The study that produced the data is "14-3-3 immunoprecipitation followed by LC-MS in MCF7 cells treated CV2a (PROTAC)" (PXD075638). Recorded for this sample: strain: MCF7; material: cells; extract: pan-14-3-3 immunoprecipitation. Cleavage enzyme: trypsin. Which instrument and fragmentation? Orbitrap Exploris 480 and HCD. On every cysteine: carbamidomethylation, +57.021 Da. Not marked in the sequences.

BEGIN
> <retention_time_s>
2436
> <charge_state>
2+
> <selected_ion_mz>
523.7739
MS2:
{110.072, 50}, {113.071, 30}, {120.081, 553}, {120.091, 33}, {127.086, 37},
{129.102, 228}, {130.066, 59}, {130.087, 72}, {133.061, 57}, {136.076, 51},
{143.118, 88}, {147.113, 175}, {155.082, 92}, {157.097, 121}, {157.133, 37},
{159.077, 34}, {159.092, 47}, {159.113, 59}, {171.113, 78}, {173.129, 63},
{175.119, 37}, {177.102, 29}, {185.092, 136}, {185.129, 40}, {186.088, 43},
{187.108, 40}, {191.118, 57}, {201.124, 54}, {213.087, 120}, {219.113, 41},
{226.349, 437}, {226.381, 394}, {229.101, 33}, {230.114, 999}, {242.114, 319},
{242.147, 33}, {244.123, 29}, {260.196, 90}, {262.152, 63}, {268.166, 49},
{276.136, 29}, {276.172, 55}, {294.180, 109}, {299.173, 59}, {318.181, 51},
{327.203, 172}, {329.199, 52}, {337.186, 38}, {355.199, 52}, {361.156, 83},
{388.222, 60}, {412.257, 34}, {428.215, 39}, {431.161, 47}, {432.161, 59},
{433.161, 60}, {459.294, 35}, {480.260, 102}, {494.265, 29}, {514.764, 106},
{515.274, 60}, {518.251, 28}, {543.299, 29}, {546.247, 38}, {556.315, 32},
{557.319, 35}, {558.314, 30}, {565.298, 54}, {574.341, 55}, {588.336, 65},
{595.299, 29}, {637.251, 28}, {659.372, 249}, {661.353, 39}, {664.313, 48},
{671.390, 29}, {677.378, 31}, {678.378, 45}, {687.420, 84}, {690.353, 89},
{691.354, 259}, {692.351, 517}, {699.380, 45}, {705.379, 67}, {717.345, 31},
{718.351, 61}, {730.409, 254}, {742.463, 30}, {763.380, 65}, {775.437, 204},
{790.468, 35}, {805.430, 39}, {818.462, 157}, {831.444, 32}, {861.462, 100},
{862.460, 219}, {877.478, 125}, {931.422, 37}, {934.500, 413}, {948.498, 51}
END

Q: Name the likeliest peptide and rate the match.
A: SPGLSTEDLK
Estimated confidence: 99%

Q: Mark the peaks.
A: y6+ = 692.351; b3+ = 242.114; y1-H2O+ = 129.102; y8+ = 862.460; y1+ = 147.113; a4+ = 327.203; b2+ = 185.092; a2+ = 157.097; p-H2O++ = 514.764; y9++ = 480.260; y2+ = 260.196; y1-NH3+ = 130.087; b4+ = 355.199; y7+ = 805.430; b4-H2O+ = 337.186

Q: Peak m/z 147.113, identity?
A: The signal at m/z 147.113 corresponds to y1+, namely the last residue (K), charge 1+.